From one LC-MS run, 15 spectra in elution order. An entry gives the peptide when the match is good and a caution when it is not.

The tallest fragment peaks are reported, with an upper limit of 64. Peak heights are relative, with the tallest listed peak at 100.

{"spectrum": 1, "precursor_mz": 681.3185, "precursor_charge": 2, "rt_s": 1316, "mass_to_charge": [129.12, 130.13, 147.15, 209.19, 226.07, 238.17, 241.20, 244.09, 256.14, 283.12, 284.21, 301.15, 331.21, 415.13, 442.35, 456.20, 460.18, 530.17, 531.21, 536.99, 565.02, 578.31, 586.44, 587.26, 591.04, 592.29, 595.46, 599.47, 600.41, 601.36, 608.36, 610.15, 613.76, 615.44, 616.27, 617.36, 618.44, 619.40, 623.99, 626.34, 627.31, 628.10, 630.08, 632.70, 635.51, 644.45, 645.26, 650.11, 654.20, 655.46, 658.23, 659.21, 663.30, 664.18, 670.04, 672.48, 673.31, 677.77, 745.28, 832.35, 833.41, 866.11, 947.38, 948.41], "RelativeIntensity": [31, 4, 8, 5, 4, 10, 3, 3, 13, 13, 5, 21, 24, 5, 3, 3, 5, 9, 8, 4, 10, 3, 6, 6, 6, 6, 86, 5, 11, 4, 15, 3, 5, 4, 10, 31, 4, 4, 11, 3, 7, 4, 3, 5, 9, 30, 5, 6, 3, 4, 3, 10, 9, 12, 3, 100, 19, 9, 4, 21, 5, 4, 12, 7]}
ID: (cam)-DKNDSEREPSK (speculative); DK(cam)NDSEREPSK (speculative)
Peak identities, assuming the first: 129.12 y1-H2O+; 147.15 y1+; 283.12 b2-H2O+; 301.15 b2+; 331.21 y3+; 415.13 b3+; 460.18 y4+; 530.17 b4+; 565.02 b9++; 595.46 y10++; 608.36 b10++; 616.27 y5+; 617.36 b5+; 618.44 b5+ M+1; 672.48 p-H2O++; 745.28 y6+; 832.35 y7+; 833.41 y7+ M+1; 947.38 y8+; 948.41 y8+ M+1

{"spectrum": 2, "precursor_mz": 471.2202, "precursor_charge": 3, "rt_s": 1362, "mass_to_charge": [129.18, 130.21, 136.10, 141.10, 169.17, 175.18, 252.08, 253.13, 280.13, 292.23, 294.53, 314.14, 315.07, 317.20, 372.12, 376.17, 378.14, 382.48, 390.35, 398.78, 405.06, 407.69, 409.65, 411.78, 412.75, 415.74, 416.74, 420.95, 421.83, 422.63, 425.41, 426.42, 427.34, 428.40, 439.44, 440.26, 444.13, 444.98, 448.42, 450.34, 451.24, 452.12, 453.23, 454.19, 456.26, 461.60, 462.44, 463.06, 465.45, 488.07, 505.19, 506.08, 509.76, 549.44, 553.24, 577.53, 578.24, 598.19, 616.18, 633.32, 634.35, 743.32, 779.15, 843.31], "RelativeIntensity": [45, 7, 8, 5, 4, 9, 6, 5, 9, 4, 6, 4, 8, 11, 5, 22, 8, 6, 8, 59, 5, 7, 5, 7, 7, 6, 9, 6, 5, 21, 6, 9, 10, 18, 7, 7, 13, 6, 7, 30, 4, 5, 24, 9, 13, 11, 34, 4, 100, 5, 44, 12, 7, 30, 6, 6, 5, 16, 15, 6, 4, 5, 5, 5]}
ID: not identified

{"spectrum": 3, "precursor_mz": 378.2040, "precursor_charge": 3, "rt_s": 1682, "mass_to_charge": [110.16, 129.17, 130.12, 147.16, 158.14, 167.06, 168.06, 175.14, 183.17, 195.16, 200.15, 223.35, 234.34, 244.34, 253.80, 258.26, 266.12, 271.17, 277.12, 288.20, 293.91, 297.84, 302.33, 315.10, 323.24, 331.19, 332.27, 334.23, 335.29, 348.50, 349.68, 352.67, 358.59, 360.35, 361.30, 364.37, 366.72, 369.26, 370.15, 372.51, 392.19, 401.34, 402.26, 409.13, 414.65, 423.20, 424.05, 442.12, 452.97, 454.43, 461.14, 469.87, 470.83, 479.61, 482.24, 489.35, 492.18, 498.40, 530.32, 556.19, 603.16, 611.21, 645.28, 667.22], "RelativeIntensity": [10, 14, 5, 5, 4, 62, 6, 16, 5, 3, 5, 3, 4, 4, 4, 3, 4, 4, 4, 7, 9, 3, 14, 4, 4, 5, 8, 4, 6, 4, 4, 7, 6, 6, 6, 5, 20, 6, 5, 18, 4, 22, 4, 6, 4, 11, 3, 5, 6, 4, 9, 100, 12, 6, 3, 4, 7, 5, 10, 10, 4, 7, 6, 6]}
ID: (cam)-HHRDELLR (tentative); H(cam)HRDELLR (speculative); HH(cam)RDELLR (speculative)
Peak identities, assuming the first: 110.16 H immonium; 167.06 a1+; 175.14 y1+; 195.16 b1+; 288.20 y2+; 302.33 b4++; 332.27 b2+; 366.72 b5++; 372.51 p-H2O+++; 401.34 y3+; 402.26 y3+ M+1; 423.20 b6++; 469.87 y7++; 530.32 y4+; 645.28 y5+

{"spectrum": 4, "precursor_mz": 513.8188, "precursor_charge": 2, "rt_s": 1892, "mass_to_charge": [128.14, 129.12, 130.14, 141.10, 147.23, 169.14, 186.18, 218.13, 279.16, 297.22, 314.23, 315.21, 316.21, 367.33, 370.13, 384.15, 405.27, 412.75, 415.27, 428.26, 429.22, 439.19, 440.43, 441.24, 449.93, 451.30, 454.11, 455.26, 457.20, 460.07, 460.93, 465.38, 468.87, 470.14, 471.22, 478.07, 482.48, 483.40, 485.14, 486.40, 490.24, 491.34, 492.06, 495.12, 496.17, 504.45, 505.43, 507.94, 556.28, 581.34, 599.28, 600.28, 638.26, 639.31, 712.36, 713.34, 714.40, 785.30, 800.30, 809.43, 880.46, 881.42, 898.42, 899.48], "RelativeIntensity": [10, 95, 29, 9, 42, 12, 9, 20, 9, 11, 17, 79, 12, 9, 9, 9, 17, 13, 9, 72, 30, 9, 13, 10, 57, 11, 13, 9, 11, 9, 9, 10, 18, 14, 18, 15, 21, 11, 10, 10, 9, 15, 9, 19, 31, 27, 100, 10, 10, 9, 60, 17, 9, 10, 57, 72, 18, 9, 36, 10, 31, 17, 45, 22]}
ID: KK(cam)GLDIPAK (fair)
Peak identities: 129.12 y1-H2O+; 147.23 y1+; 218.13 y2+; 297.22 b2-NH3+ or y3-H2O+; 314.23 b2+; 315.21 y3+; 428.26 y4+; 449.93 y8++; 581.34 b5-H2O+; 599.28 b5+; 600.28 b5+ M+1; 639.31 y6-NH3+; 712.36 b6+; 713.34 y7+; 714.40 y7+ M+1; 809.43 b7+; 880.46 b8+; 898.42 y8+; 899.48 y8+ M+1

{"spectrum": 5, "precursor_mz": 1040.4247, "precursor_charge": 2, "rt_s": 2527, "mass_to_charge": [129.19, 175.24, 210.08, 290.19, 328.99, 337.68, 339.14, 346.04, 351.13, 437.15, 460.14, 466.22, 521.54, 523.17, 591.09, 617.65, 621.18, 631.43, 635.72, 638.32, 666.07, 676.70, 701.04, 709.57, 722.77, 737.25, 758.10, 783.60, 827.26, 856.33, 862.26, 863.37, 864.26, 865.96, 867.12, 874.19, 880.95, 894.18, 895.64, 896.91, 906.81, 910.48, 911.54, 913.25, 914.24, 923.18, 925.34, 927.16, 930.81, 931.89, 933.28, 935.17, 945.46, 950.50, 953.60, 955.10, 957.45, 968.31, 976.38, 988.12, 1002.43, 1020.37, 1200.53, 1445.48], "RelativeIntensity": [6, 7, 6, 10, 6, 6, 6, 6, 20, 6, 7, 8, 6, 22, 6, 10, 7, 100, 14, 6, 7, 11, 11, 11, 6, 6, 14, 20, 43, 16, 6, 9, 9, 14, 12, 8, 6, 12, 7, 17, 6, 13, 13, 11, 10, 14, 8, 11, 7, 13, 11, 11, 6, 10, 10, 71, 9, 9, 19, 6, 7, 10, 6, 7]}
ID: EC(cam)GC(cam)ESGFK(cam)DKSDGDFGK (tentative); EC(cam)GC(cam)ESGFKDK(cam)SDGDFGK (speculative)
Peak identities, assuming the first: 129.19 y1-H2O+; 290.19 b2+; 328.99 b3-H2O+; 351.13 y3+; 466.22 y4+; 523.17 y5+; 621.18 y6-NH3+; 638.32 y6+; 722.77 y13++; 927.16 b8+; 968.31 y9+

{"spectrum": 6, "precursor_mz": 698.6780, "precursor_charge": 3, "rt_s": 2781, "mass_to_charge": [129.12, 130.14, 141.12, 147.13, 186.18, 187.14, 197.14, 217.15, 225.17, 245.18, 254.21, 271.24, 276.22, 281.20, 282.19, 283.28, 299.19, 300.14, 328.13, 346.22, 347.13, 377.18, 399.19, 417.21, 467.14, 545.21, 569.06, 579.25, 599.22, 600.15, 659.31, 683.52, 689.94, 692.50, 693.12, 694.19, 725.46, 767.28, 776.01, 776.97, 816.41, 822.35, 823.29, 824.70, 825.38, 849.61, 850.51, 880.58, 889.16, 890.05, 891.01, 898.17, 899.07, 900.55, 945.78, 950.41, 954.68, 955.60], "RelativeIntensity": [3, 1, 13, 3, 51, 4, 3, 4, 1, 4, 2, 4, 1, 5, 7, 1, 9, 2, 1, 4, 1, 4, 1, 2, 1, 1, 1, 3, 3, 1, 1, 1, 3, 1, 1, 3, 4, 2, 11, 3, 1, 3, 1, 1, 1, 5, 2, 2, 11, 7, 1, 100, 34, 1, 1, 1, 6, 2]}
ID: KGC(cam)AFQEKPPM(ox)EIREEK picked at isotope +1 (firm)
PTMs: carbamidomethylation on C3 and oxidation on M11
Theoretical neutral mass: 2092.0081 Da
Peak identities: 129.12 y1-H2O+; 147.13 y1+; 186.18 b2+; 281.20 y4++; 346.22 b3+; 417.21 b4+; 954.68 y15++

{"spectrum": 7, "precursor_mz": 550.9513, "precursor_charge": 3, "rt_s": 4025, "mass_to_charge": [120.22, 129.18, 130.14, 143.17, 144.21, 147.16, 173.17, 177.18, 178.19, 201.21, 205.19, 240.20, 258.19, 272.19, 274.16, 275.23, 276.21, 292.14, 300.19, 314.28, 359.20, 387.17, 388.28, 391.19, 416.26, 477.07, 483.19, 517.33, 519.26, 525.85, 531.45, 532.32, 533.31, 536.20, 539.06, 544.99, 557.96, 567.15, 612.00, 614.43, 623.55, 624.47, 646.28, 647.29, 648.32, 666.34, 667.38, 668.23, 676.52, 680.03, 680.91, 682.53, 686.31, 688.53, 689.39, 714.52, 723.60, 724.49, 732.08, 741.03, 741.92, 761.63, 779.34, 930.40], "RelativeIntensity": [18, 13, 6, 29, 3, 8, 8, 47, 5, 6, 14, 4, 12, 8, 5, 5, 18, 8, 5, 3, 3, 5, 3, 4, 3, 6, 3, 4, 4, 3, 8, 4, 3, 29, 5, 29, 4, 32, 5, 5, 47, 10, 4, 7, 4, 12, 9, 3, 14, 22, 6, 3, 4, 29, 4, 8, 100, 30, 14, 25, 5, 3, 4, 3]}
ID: (cam)-LEEKEWLFKDEK (good)
PTMs: carbamidomethylation on the N-terminus
Theoretical neutral mass: 1649.8301 Da
Peak identities: 120.22 F immonium; 129.18 y1-H2O+; 143.17 a1+; 147.16 y1+; 258.19 y2-H2O+; 272.19 a2+; 276.21 y2+; 300.19 b2+; 391.19 y3+; 519.26 y4+; 544.99 p-H2O+++; 567.15 b8++; 612.00 y9++; 666.34 y5+; 676.52 y10++; 686.31 b5+; 688.53 b10++; 732.08 y11-H2O++; 741.03 y11++; 779.34 y6+

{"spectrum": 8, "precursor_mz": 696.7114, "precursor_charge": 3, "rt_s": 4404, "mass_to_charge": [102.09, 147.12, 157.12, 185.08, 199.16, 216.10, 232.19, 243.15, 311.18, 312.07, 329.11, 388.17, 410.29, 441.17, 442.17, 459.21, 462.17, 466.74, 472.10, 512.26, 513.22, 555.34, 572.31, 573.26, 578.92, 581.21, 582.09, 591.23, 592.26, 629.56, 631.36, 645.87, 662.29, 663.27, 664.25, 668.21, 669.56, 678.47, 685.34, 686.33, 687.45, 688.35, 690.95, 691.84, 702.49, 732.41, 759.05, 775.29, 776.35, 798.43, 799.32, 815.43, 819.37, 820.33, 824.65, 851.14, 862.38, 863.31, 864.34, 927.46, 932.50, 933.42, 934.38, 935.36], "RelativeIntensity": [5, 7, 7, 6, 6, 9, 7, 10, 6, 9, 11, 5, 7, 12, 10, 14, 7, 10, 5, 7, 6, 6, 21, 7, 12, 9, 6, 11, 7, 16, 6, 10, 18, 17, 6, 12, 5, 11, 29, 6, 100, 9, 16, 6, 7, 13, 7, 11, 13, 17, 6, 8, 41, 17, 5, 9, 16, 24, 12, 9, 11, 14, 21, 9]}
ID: SDK(cam)AILLENDLSTENKLK (tentative); (cam)-SDKAILLENDLSTENKLK (speculative)
Peak identities, assuming the first: 147.12 y1+; 185.08 b2-H2O+; 243.15 y2-NH3+; 410.29 y7++; 441.17 b4-H2O+; 459.21 b4+; 466.74 y8++; 512.26 b9-H2O++; 572.31 b5+; 573.26 b5+ M+1; 578.92 b10++; 581.21 y10++; 629.56 y16+++; 631.36 y5+; 645.87 y11++; 685.34 b6+; 686.33 b6+ M+1; 690.95 p-H2O+++; 702.49 y12++; 732.41 y6+; 759.05 y13++; 798.43 b7+; 799.32 b7+ M+1; 815.43 y14++; 819.37 y7+; 820.33 y7+ M+1; 851.14 y15++ or b15++; 927.46 b8+; 932.50 y8+

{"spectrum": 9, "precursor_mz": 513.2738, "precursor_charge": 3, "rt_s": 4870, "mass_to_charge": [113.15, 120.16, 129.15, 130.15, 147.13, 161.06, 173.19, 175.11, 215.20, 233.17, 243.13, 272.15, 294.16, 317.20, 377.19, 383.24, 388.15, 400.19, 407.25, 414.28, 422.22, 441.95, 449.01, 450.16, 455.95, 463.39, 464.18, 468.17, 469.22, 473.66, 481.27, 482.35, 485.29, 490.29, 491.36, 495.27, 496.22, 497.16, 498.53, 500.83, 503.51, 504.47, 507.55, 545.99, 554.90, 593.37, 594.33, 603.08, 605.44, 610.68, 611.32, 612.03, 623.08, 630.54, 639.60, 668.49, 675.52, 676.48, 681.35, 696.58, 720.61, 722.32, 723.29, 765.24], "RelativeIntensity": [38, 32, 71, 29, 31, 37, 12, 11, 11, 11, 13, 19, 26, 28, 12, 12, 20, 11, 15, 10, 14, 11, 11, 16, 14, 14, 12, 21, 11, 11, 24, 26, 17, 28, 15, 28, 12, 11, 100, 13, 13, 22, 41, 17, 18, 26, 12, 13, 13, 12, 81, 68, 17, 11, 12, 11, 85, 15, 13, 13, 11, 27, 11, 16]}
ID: MK(cam)LEEKEWLFK (tentative); (cam)-MKLEEKEWLFK (speculative); M(cam)KLEEKEWLFK (speculative)
Peak identities, assuming the first: 120.16 F immonium; 129.15 y1-H2O+; 147.13 y1+; 294.16 y2+; 317.20 b2+; 407.25 y3+; 490.29 y7++; 507.55 p-H2O+++; 554.90 y8++; 593.37 y4+; 594.33 y4+ M+1; 611.32 y9++; 623.08 b9++; 696.58 b10++; 722.32 y5+; 723.29 y5+ M+1

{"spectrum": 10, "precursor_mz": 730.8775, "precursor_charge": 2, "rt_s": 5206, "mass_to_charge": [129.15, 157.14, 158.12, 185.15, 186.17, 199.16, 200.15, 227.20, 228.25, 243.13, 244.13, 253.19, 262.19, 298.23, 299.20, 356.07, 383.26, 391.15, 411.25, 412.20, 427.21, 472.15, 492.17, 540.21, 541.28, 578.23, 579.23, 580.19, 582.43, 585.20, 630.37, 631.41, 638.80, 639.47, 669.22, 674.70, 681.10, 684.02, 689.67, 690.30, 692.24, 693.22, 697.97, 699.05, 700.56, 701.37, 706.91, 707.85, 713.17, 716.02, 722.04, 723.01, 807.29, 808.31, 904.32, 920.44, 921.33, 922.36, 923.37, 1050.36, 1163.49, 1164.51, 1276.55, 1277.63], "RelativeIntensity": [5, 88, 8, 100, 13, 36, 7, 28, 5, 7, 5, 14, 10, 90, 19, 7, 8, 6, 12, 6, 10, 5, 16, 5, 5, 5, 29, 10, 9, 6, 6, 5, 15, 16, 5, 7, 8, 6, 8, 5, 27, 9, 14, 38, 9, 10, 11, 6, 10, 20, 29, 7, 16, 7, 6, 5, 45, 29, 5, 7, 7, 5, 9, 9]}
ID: AILLENDLSTEN(deam)K (firm)
PTMs: deamidation on N12
Theoretical neutral mass: 1459.7406 Da
Peak identities: 129.15 y1-H2O+; 157.14 a2+; 185.15 b2+; 262.19 y2+; 298.23 b3+; 383.26 a4+; 391.15 y3+; 411.25 b4+; 492.17 y4+; 540.21 b5+; 579.23 y5+; 580.19 y5+ M+1; 582.43 y10++; 638.80 y11++; 692.24 y6+; 693.22 y6+ M+1; 722.04 p-H2O++; 807.29 y7+; 808.31 y7+ M+1; 904.32 y8-NH3+; 921.33 y8+; 922.36 y8+ M+1; 1050.36 y9+; 1163.49 y10+; 1164.51 y10+ M+1; 1276.55 y11+; 1277.63 y11+ M+1

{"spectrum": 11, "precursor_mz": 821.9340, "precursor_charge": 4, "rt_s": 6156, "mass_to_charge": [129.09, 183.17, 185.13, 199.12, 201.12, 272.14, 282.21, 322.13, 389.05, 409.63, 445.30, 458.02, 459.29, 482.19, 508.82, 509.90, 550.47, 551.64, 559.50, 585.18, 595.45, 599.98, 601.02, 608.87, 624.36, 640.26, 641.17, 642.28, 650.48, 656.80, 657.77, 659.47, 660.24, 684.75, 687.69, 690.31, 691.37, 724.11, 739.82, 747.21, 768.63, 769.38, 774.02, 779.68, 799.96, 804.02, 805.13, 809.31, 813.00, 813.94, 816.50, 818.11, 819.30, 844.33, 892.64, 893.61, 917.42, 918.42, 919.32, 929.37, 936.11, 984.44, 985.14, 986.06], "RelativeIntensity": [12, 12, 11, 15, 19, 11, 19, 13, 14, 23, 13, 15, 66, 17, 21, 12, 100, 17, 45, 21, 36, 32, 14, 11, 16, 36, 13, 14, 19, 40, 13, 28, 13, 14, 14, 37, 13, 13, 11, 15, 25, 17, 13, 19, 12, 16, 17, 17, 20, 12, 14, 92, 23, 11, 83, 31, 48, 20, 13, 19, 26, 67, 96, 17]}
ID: ALHC(cam)PPAAVVTVTPSPEGVFSSLQAKPSPSPR (firm)
PTMs: carbamidomethylation on C4
Theoretical neutral mass: 3283.7023 Da
Peak identities: 185.13 b2+; 272.14 y2+; 322.13 b3+; 409.63 b8++; 459.29 b9++; 482.19 b4+; 508.82 b10++; 559.50 b11++; 595.45 y17+++; 608.87 b12++; 640.26 y6+; 641.17 y6+ M+1; 656.80 y19+++; 659.47 b13++; 690.31 y20+++; 747.21 b7+; 799.96 b16++; 844.33 y16++; 892.64 y17++; 917.42 b9+; 918.42 b9+ M+1; 936.11 y18++; 984.44 y19++

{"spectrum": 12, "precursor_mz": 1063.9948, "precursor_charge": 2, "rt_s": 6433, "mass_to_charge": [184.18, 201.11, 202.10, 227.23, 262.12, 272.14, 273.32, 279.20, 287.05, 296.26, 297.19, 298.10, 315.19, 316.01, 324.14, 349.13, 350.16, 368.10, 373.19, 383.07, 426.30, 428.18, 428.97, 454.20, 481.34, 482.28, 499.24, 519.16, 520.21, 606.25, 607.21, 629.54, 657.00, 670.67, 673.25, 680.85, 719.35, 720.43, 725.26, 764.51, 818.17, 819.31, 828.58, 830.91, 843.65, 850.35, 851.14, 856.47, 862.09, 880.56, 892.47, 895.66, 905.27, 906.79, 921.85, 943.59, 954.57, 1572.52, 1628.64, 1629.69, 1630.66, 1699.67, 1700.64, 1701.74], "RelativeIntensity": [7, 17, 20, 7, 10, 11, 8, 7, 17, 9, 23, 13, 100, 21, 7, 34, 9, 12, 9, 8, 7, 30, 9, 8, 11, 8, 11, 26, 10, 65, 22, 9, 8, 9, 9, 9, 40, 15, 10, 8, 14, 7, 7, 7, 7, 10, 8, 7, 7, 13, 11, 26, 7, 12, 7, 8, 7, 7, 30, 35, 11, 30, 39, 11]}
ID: NSLLAGGDDDTM(diox)SVISGISSR (good)
PTMs: dioxidation on M12
Theoretical neutral mass: 2125.9797 Da
Peak identities: 184.18 b2-H2O+; 202.10 b2+; 262.12 y2+; 287.05 a3+; 297.19 b3-H2O+; 315.19 b3+; 349.13 y3+; 350.16 y3+ M+1; 428.18 b4+; 481.34 b5-H2O+; 499.24 b5+; 519.16 y5+; 520.21 y5+ M+1; 606.25 y6+; 607.21 y6+ M+1; 719.35 y7+; 720.43 y7+ M+1; 850.35 y17++; 906.79 y18++; 954.57 y19-H2O++; 1628.64 y16+; 1629.69 y16+ M+1; 1699.67 y17+; 1700.64 y17+ M+1

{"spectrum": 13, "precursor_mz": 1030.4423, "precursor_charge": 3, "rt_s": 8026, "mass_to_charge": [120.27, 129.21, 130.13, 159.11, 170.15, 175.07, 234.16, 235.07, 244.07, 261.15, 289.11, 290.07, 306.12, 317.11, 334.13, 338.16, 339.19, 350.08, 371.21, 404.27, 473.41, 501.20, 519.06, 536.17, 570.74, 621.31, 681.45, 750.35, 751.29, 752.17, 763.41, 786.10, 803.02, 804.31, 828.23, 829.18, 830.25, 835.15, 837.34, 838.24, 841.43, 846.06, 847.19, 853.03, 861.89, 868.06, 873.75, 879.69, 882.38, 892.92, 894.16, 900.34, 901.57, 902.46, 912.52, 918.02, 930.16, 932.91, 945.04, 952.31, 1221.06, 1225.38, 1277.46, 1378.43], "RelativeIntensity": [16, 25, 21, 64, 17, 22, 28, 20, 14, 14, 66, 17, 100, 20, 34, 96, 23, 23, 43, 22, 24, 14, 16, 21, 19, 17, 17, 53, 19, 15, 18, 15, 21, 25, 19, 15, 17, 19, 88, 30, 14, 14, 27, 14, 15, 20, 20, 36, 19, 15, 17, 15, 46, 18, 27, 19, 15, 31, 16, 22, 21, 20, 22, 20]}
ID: WFSDLSDSSFDFKGEDSWDSPVTDYR picked at isotope +1 (good)
PTMs: none
Theoretical neutral mass: 3087.3046 Da
Peak identities: 159.11 W immonium; 175.07 y1+; 306.12 a2+; 334.13 b2+; 338.16 y2+; 536.17 b4+; 621.31 a5+; 750.35 y6+; 751.29 y6+ M+1; 828.23 y14++; 837.34 y7+; 838.24 y7+ M+1; 901.57 y15++; 952.31 y8+; 1225.38 y10+; 1277.46 y22++; 1378.43 y24++

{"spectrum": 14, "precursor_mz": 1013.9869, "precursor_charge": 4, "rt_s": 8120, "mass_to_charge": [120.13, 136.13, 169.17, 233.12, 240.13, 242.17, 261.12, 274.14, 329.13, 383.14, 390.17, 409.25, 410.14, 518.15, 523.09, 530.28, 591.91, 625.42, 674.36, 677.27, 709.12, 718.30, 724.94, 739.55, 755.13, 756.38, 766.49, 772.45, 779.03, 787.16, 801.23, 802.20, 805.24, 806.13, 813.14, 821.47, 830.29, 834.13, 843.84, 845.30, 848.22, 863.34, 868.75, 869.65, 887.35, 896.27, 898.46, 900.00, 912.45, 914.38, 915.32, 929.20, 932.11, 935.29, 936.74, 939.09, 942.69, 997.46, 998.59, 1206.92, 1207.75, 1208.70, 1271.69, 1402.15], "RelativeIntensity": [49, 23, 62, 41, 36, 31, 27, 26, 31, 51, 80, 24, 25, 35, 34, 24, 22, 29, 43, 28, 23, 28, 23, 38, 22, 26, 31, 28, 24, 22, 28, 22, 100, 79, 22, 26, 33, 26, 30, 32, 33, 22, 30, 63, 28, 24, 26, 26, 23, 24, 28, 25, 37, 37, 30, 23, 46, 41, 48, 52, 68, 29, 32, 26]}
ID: LQSGQFGDVGFNPYEPAVDFFSGDVMIHPVTNRPADK picked at isotope +1 (tentative); LQSGQFGDVGFNPYEPAVDFFSGDVMIHPVTN(deam)RPADK (speculative); LQSGQFGDVGFN(deam)PYEPAVDFFSGDVMIHPVTNRPADK (speculative)
Peak identities, assuming the first: 120.13 F immonium; 136.13 Y immonium; 242.17 b2+; 329.13 b3+; 718.30 b7+; 739.55 y13++; 801.23 y7+; 805.24 y22+++; 848.22 y23+++; 914.38 b9-H2O+; 915.32 b9-NH3+; 942.69 y17++; 997.46 y9+; 1206.92 y22++; 1271.69 y23++; 1402.15 y25++

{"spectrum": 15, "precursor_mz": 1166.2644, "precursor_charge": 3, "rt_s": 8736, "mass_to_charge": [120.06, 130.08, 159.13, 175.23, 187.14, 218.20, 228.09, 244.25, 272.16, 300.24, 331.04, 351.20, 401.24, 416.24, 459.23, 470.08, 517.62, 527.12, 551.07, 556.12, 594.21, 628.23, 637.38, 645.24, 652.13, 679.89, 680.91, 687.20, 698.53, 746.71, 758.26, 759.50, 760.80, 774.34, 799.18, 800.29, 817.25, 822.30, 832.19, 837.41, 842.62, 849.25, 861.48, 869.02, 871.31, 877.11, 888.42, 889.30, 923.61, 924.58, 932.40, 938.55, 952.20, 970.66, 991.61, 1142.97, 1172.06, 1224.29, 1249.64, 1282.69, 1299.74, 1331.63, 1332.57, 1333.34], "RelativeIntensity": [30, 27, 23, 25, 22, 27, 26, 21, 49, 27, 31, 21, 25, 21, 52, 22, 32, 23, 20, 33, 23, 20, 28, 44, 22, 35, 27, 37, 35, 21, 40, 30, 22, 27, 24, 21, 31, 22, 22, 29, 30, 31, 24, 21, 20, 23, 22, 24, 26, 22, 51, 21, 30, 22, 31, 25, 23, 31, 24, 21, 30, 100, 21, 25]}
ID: IHIPEPDLRSMVSPVPSPTGTISVPNSC(cam)PASPR picked at isotope +1 (tentative)
Peak identities: 175.23 y1+; 272.16 y2+; 527.12 y5+; 645.24 b11++; 687.20 y6+ or b6+; 774.34 y7+; 871.31 y8-NH3+; 888.42 y8+

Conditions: Proteins were digested with trypsin. Acquired with HCD fragmentation. Fragment tolerance: 0.5 m/z.